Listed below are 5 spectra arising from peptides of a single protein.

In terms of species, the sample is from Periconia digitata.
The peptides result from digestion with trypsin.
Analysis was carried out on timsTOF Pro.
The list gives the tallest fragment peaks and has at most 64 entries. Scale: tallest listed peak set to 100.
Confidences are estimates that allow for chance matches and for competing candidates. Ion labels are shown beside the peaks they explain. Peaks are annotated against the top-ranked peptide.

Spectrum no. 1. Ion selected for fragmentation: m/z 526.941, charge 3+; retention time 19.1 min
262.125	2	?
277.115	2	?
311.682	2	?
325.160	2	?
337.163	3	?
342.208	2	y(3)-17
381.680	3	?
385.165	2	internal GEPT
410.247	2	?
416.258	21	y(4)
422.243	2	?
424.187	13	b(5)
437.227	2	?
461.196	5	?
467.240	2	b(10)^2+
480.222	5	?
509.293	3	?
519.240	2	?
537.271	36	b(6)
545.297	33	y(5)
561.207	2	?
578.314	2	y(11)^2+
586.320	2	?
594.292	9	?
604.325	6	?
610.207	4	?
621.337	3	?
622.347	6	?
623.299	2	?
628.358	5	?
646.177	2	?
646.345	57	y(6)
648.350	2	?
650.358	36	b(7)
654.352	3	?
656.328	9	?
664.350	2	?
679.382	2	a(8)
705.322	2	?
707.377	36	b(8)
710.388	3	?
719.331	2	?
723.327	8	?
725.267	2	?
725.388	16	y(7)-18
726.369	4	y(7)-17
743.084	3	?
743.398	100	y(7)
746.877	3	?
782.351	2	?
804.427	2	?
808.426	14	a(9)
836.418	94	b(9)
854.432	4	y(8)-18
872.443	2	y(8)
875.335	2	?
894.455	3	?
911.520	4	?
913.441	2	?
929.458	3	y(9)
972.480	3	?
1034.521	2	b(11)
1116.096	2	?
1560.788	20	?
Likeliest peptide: SGAHALIGEPTEGALR (high)

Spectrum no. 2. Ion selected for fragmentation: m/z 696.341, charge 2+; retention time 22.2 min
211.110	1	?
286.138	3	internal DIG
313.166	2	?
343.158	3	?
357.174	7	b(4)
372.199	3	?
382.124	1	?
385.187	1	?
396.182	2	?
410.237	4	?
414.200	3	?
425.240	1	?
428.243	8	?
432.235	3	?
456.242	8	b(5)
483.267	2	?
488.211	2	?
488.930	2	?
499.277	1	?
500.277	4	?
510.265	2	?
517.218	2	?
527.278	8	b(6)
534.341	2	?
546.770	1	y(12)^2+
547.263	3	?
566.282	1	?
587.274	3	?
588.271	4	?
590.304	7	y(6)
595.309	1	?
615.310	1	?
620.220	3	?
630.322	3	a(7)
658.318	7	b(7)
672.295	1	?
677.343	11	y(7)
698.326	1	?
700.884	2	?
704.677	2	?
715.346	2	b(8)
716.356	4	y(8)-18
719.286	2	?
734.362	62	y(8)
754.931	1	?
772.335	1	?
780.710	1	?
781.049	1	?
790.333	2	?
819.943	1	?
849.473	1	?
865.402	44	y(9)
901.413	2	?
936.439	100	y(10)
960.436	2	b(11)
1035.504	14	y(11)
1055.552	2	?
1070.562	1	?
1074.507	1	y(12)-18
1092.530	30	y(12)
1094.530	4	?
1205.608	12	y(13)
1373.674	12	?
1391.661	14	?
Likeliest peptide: ADIGVAMGSGTDVAK (high)

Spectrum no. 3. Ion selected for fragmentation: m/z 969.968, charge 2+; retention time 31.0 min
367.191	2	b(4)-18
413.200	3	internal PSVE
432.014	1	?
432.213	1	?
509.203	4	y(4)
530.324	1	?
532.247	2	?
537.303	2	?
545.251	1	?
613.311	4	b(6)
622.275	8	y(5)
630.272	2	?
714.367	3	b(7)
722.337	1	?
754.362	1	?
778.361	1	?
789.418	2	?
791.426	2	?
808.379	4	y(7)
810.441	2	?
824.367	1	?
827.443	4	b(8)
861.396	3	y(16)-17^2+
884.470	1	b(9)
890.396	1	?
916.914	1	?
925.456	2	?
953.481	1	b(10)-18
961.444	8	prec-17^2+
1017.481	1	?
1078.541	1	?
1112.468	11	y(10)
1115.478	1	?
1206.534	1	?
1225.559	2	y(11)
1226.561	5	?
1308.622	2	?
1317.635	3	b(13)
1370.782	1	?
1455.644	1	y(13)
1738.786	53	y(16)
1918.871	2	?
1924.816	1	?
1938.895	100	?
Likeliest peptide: SLPSVETLGSC(cam)SVIC(cam)SDK (fairly high)

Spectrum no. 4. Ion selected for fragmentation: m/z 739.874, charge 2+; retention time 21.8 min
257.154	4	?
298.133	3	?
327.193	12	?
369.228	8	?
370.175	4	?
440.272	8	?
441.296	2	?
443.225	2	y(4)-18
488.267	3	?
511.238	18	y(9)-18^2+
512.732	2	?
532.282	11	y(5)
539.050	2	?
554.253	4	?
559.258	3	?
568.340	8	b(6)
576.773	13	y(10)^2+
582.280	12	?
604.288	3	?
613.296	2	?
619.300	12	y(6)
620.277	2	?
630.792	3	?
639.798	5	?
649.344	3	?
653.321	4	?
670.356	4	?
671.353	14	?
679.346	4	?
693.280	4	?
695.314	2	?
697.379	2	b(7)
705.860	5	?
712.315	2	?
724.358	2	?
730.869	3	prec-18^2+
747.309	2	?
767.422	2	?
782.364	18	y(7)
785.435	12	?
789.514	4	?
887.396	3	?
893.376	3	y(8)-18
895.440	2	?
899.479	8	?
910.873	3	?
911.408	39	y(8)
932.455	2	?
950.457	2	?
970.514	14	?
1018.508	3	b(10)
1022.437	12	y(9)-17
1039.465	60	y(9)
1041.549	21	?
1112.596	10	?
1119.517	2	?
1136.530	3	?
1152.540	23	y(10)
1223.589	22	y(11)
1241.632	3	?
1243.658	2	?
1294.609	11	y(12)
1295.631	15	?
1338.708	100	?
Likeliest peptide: AIAALQEYSANEAK (high)

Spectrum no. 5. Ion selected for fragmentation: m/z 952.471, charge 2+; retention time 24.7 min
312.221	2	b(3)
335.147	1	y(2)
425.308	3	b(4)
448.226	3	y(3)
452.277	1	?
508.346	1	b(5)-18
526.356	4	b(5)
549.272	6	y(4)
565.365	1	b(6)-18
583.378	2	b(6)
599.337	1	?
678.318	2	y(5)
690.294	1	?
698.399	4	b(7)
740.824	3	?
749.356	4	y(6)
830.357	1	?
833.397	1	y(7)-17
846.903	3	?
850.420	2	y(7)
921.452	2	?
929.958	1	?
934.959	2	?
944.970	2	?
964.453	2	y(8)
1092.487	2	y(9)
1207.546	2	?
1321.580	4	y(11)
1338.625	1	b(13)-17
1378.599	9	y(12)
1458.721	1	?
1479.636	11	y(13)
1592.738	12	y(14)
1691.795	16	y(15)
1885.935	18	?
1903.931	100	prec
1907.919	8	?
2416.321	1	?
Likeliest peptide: VIVITGDNQNTAETIC(cam)R (high)

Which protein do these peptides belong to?
Calcium-transporting ATPase (PDIGIT_LOCUS15074, A0A9W4UU39).

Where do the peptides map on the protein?
AIAALQEYSANEAK (114-127), SLPSVETLGSCSVICSDK (331-348), SGAHALIGEPTEGALR (426-441), VIVITGDNQNTAETICR (615-631), ADIGVAMGSGTDVAK (708-722).

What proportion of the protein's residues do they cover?
80 of 1009 amino acid residues (8%).